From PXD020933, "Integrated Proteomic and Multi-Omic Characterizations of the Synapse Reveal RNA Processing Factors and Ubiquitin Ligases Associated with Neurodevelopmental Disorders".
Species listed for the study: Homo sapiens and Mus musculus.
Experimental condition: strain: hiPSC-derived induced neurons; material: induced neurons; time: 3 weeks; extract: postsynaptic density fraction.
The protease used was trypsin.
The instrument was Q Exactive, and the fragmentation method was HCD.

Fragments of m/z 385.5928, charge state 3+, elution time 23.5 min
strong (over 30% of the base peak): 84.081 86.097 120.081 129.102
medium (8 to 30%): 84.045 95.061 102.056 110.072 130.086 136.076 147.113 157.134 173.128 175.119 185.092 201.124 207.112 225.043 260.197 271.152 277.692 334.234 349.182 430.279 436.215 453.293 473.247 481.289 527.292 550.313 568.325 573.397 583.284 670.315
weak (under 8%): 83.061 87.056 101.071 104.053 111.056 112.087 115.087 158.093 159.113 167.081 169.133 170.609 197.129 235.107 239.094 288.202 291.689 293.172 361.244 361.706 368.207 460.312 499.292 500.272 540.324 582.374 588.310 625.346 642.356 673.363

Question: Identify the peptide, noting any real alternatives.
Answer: {"RKTPVIVTLK": 0.99}

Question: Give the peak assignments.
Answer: 84.081 K-NH3 immonium, 86.097 L/I immonium, 112.087 R-NH3 immonium, 129.102 y1-H2O, 130.086 y1-NH3, 147.113 y1, 260.197 y2, 291.689 b5++, 361.244 y3, 460.312 y4, 573.397 y5, 582.374 b5
Likely interfering peptide: RGGPISFSSSR, charge 3, m/z 384.20; its peaks: 175.119 y1, 271.152 b3, 349.182 y3, 368.207 b4, 436.215 y4, 481.289 b5, 583.284 y5, 670.315 y6